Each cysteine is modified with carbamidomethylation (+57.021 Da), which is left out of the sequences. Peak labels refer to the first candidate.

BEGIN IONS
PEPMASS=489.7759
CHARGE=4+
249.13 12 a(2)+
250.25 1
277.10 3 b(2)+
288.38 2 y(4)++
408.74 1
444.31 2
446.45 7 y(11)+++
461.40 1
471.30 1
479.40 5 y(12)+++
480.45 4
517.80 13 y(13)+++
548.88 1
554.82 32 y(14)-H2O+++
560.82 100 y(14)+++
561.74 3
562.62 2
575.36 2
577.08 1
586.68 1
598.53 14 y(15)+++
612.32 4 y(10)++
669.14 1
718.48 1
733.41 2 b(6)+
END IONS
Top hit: YLEDVIAHKQAIPFRR
Match confidence: 99%
Modifications: none; Share of listed intensity explained: 89%; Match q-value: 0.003; Observed mass: 1955.074 Da; Residues whose order the peaks leave open: A7-I12, P13-R16

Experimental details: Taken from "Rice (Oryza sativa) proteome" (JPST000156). Sample origin: Oryza sativa. Experimental condition: material: undifferentiated cultured cells; extract: tryptic digest. Proteins were proteolysed with trypsin. The experiment used LTQ Orbitrap as its mass spectrometer. Fragments were measured at unit resolution, so match them within 0.5 m/z.